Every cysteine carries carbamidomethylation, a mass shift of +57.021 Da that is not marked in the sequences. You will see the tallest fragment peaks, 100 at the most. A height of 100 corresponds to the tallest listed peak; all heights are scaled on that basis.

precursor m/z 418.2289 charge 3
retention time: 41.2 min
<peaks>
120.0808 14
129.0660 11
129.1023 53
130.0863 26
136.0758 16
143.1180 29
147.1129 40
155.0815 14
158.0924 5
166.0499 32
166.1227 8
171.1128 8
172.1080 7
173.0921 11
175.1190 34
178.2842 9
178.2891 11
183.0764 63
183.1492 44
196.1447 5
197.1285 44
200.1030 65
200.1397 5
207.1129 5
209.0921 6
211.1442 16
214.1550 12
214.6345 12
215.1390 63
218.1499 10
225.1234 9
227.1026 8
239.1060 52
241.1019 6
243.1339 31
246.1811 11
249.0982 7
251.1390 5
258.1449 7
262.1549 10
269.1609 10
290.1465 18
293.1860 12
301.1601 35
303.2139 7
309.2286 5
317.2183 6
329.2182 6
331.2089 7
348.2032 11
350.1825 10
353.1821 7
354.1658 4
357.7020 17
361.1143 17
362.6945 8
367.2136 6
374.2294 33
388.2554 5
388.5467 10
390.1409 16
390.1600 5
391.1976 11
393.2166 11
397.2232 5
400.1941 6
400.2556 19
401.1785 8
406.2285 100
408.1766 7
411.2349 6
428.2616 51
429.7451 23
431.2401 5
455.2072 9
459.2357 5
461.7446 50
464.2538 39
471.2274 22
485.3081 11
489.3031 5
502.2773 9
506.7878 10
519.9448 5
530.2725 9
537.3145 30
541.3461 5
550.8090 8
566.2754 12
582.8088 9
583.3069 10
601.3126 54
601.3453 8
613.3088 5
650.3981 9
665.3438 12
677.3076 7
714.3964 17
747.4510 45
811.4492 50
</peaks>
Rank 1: AQIEPLHAM(ox)VK
Match probability: 0.99
Runners-up: none in contention
Modified residues: oxidation on M9
Formula: C55H93N15O16S
Mass error: +0.3 ppm
Share of listed intensity explained: 48%
Protein match: DNA polymerase I (polA, P00582)
Position in protein: 90-100
Taxon: Escherichia coli
Observed mass: 1251.665 Da
Stretches of unproven order: A1-Q2, I3-E4
Matched peaks: y1-H2O 129.1023 | y1-NH3 130.0863 | y1 147.1129 | a2 172.1080 | b2-NH3 183.0764 | b2 200.1030 | y2 246.1811 | y5-CH4SO++ 269.1609 | y5++ 301.1601 | y3-CH4SO 329.2182 | int(PLH) 348.2032 | y6++ 357.7020 | y7-CH4SO++ 374.2294 | y3 393.2166 | y4-CH4SO 400.2556 | y7++ 406.2285 | int(HAM(ox)V) 455.2072 | y8-H2O++ 461.7446 | y4 464.2538 | y5-CH4SO 537.3145 | int(PLHAM(ox)) 566.2754 | y10-NH3++ 582.8088 | y10-NH3++ isotope 583.3069 | y5 601.3126 | y6-CH4SO 650.3981 | int(PLHAM(ox)V) 665.3438 | y6 714.3964 | y7-CH4SO 747.4510 | y7 811.4492

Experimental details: The sample was sourced from Escherichia coli. Sample conditions: run type: fraction series; strain: K12; material: affinity pull-down eluate from cell lysate; genotype: SPA-tagged rpoB; treatment: anti-FLAG pull-down, bait RpoB; extract: sulfo-SDA crosslinked tryptic peptides, peptide size exclusion fraction; fraction: SEC fraction 11. The proteins had been digested by trypsin. MS used: Orbitrap Fusion Lumos.